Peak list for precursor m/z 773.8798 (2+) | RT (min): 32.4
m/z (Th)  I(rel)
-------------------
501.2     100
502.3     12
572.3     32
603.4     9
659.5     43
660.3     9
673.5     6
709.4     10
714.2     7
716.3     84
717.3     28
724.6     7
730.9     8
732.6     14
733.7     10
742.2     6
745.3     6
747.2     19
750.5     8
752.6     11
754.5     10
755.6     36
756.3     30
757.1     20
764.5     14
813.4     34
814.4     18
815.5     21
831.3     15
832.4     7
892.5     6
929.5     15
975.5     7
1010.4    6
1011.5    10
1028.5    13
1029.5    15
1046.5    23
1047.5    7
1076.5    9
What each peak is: y4 501.2 | y5 +A 572.3 | y6 +S 659.5 | y7 +G 716.3 | y8 +V 815.5 | y9 +N 929.5 | y10 +M(+15.99) 1076.5 | y11^2 +E 603.4 | y13^2 +VL 709.4 | b7 831.3 | b9 +GS 975.5 | b10 +A 1046.5 | b6-H2O 714.2 | b7-H2O 813.4 | b10-H2O 1028.5 | b10-NH3 1029.5 | y4 isotope 502.3 | y7 isotope 717.3 | b7 isotope 832.4 | b10 isotope 1047.5
Best match: EVLEM(+15.99)NVGSAPQTR
Certainty: 0.99
Modifications: oxidation on M5 | Formula: C63H107N19O24S | Theoretical neutral mass: 1545.7457 Da | Precursor mass error: -0.4 ppm | Matched intensity: 66% | Bond coverage: 9 of 13

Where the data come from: The protein sample was treated with trypsin for digestion. Fragment spectra were generated by CID and measured on LTQ Orbitrap Velos. Fragment tolerance: 0.5 m/z.